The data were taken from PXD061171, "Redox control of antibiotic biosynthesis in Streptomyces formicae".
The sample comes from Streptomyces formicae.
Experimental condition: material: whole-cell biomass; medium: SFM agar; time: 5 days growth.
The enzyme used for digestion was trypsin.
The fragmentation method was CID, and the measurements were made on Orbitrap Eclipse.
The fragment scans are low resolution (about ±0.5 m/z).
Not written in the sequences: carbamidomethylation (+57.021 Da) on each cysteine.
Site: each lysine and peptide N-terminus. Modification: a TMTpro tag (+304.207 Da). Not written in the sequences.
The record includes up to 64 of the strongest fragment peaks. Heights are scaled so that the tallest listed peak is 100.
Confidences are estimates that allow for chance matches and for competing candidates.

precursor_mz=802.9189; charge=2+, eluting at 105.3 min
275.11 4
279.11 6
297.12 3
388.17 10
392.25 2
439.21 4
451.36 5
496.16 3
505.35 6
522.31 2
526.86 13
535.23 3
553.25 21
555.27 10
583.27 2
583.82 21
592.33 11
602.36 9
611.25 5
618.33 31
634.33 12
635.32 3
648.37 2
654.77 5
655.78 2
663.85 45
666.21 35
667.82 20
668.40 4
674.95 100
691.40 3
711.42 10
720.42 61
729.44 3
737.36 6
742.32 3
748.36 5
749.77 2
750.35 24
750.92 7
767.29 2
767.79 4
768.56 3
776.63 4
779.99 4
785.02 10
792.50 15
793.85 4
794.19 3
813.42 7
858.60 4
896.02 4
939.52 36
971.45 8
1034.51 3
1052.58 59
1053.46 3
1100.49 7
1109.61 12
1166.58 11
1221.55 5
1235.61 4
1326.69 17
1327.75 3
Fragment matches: 279.11 (y2); 439.21 (y3); 496.16 (y4); 553.25 (y5); 666.21 (y6); 813.42 (y7); 971.45 (y9); 1100.49 (y10); 392.25 (b1); 505.35 (b2); 634.33 (b3); 691.40 (b4); 792.50 (b5); 939.52 (b6); 1052.58 (b7); 1109.61 (b8); 1166.58 (b9); 1326.69 (b10); 535.23 (y5-H2O); 1034.51 (b7-H2O); 635.32 (b3 M+1); 1053.46 (b7 M+1); 1327.75 (b10 M+1)
Peptide call: SLEGTFLGGCLF
Certainty: 0.50
Other possibilities: SLEGTFLGGCIF (confidence 0.50)
Neutral mass: 1603.823 Da